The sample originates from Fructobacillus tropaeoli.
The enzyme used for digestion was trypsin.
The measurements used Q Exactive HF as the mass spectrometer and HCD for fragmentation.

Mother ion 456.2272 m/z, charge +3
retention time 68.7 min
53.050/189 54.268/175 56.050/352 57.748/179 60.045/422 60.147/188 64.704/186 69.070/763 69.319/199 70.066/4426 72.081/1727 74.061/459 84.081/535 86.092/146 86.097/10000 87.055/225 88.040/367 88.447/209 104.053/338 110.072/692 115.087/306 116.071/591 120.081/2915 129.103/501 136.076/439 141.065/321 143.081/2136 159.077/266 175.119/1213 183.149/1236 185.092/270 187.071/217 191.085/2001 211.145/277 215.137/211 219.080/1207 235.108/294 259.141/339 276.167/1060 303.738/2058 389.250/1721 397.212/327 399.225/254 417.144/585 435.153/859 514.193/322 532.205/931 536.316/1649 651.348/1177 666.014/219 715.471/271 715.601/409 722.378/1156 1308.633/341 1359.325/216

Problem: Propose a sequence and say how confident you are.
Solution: SMTDPIADFLTR
Estimated confidence: secure, 99%
Lower-ranked matches: none close

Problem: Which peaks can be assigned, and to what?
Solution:
  60.045 a1
  70.066 imm. P
  74.061 imm. T
  86.097 imm. L/I
  88.040 imm. D
  104.053 imm. M
  120.081 imm. F
  159.077 int(AD-CO)
  175.119 y1
  183.149 int(PI-CO)
  187.071 int(AD)
  191.085 a2
  211.145 int(PI)
  215.137 int(LT)
  219.080 b2
  259.141 y2-NH3
  276.167 y2
  389.250 y3
  417.144 b4-H2O
  435.153 b4
  514.193 b5-H2O
  532.205 b5
  536.316 y4
  651.348 y5
  722.378 y6

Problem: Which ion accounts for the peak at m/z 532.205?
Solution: That's b5 at m/z 532.205, in other words the first 5 residues (SMTDP), charge 1+.

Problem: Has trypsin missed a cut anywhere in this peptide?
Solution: Zero missed sites.

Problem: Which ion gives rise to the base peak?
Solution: Identity of m/z 86.097: imm. L/I - the immonium ion of leucine or isoleucine.

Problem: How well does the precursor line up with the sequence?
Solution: Calculation gives m/z 456.2272, hence an error of -0.1 ppm.